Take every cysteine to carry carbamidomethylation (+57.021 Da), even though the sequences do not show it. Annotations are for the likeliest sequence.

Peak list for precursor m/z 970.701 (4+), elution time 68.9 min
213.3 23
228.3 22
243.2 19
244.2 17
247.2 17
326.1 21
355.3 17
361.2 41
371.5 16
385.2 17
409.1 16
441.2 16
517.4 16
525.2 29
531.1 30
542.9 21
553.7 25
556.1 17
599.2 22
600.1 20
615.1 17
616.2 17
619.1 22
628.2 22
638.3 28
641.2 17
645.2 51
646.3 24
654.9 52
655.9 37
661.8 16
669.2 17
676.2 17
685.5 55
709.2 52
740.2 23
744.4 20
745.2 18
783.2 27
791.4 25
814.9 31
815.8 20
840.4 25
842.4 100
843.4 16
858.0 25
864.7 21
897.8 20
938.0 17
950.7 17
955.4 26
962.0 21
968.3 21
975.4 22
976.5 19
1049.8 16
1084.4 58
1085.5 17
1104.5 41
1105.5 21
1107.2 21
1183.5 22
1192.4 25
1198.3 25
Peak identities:
- y3 +GER, 361.2
- y5 +GI, 531.1
- y6 +N, 645.2
- y7 +V, 744.4
- y9 +CA, 975.4
- y10 +E, 1104.5
- b4, 409.1
- b9++, 525.2
- b10++ +G, 553.7
- b11++ +M, 619.1
- b12++ +A, 654.9
- b16++, 840.4
- b19++ +LAA, 968.3
- y6 iso1, 646.3
- y10 iso1, 1105.5
Plausible peptides: {"LSAHCHDDLGMAVANSLAAIEN(+0.98)GADQIECAVNGIGER": "low, 60%", "LSAHCHDDLGMAVAN(+0.98)SLAAIENGADQIECAVNGIGER": "very low, 10%", "LSAHCHDDLGMAVANSLAAIENGADQIECAVNGIGER at M+1": "very low, 5%"}
Measured neutral mass: 3878.775 Da

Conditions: Taxon: Bacillus subtilis subsp. subtilis NCIB 3610 = ATCC 6051 = DSM 10. Sample details: strain: NCIB 3610; material: pellicle biofilm cells; time: 32 h. Proteolytic enzyme: trypsin. The fragments were produced by HCD. Fragment tolerance: 0.5 m/z.